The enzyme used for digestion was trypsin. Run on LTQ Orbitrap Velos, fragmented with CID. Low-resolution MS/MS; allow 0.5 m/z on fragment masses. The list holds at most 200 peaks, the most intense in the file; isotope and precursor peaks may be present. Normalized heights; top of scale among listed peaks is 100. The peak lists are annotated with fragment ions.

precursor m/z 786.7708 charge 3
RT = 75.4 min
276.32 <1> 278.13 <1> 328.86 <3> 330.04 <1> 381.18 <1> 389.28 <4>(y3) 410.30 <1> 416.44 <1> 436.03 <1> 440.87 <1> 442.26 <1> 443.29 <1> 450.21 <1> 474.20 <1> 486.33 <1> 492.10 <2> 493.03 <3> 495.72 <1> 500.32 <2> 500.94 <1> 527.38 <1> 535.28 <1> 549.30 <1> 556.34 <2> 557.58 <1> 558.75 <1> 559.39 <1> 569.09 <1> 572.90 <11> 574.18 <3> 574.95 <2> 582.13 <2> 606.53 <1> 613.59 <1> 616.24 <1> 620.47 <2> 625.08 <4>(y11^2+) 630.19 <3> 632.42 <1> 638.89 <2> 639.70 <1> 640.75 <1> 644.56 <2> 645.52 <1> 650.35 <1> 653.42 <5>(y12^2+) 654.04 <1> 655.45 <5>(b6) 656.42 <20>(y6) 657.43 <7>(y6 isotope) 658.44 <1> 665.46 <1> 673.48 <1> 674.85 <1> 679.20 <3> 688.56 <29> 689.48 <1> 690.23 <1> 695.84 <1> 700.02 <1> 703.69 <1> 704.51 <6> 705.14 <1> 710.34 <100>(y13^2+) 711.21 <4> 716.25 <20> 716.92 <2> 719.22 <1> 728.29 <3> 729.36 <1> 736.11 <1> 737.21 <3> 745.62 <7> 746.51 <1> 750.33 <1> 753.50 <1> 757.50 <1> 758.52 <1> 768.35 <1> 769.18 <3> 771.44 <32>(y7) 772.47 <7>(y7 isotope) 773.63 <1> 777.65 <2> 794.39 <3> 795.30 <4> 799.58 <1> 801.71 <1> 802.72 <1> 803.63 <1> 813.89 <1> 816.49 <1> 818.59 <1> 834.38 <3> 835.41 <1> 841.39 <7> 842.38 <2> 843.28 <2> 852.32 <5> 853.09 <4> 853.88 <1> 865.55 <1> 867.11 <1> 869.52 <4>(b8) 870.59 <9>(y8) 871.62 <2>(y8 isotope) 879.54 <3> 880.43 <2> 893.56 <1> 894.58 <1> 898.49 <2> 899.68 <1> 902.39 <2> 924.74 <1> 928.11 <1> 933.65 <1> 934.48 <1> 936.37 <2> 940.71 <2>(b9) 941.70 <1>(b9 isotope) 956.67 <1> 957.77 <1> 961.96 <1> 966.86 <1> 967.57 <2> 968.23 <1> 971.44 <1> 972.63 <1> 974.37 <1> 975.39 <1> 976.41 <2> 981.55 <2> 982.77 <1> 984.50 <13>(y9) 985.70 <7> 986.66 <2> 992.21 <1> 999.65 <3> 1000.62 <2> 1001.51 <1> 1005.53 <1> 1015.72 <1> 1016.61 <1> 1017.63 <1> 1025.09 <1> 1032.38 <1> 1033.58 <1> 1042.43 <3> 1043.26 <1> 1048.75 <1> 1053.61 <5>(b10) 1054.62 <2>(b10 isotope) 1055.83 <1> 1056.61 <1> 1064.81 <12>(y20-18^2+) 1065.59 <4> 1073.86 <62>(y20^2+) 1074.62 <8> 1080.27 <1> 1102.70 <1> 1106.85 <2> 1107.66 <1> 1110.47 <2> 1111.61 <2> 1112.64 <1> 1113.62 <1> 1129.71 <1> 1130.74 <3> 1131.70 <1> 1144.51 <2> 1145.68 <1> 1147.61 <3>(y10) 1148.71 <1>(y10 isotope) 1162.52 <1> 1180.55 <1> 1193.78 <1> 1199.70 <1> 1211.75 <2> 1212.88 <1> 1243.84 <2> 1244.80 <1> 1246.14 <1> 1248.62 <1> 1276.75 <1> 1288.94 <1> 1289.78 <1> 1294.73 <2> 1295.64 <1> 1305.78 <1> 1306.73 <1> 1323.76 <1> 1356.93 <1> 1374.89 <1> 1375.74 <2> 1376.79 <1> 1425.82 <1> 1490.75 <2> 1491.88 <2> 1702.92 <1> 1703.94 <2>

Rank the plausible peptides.
LVPVFVDVALGTYNVDPGLLEK (99%)

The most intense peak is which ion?
mz=710.34; ion=y13^2+; description=the last 13 residues (LGTYNVDPGLLEK), charge 2+

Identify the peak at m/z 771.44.
m/z 771.44 corresponds to y7, i.e. the last 7 residues (DPGLLEK), charge 1+.